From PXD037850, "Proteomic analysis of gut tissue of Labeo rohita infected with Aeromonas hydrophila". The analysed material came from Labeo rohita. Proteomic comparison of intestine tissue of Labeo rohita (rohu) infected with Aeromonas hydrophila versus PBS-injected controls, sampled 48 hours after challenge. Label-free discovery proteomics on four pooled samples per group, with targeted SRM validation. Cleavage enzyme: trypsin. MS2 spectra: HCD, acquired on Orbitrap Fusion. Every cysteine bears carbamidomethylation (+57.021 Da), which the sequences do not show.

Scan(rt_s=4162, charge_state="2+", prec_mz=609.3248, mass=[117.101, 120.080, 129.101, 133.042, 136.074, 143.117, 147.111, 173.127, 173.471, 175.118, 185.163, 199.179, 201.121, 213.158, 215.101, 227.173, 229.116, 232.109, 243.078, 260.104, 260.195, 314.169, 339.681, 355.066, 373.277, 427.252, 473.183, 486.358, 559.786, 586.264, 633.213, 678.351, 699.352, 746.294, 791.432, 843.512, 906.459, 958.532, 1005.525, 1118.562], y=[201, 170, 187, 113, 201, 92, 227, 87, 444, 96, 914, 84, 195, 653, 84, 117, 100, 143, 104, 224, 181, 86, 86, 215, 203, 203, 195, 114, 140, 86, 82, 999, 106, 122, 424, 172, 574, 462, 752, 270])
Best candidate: VCDDELILIK
Chance of being right: 99%
Mods: only the fixed ones
Monoisotopic mass: 1216.6373 Da
Bonds covered: 7 of 9
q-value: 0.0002
Observed mass: 1216.635 Da
Order not shown by the fragments: D4-L6
Fragment ions:
y1-H2O 129.101
C(cam) immonium 133.042
y1 147.111
a2 232.109
b2 260.104
y2 260.195
y3 373.277
DDEL internal 473.183
y4 486.358
y9++ 559.786
y7 843.512
y8 958.532
y9 1118.562
Likely co-fragmented peptide: LVVDLPTYAAR (2+, m/z 609.35): y1 175.118, b2 213.158, b4 427.252, y6 678.351, y7 791.432, y8 906.459, y9 1005.525